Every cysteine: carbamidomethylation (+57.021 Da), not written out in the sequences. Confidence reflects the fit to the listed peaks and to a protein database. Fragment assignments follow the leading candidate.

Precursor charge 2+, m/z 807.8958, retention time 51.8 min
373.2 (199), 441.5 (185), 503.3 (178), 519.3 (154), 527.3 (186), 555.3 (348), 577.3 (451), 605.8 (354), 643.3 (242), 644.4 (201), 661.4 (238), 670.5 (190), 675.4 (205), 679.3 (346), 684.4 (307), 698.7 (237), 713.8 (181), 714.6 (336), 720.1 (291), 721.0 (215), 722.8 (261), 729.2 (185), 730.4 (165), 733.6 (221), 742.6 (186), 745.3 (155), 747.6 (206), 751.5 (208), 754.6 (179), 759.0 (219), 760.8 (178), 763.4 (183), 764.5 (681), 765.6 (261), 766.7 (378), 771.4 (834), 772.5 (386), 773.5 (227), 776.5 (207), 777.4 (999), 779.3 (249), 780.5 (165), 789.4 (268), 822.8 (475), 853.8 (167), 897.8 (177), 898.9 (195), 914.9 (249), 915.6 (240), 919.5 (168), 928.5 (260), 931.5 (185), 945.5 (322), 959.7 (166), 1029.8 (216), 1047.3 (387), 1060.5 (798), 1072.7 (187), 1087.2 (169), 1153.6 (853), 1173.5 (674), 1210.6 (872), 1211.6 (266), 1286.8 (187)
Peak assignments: y3 = 441.5 | y7 = 945.5 | y8 = 1060.5 | y9 = 1173.5 | y10 = 1286.8 | y12^2+ = 751.5 | b5 = 555.3 | b6 = 670.5 | y7-17 = 928.5 | a5 = 527.3
Peptide: LSQIIDDNFQMYK
Estimated probability: 90%
Formula: C72H111N17O23S; Theoretical neutral mass: 1613.7759 Da; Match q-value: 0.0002; From protein: Vacuolar protein sorting-associated protein 35 (VPS35, P34110); Protein positions: 208-220; Neutral mass: 1613.777 Da

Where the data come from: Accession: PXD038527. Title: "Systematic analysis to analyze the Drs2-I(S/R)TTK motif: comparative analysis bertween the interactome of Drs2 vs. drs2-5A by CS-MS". Species of origin: Saccharomyces cerevisiae. The study examines which proteins bind the ISTTK motif in the N-terminal tail of the yeast flippase Drs2. GFP pull-downs after in vivo DSSO crosslinking compare the interactome of Drs2-GFP with that of the drs2-5A-GFP mutant (ISTTK replaced by AAAAA). Conditions of this sample: material: cells; treatment: DSSO crosslinking 2.5 mM; extract: GFP-Trap pull-down. Digested with trypsin. The spectra come from LTQ Orbitrap Velos, and fragmentation was by CID. MS2 resolution: low (0.5 m/z tolerance).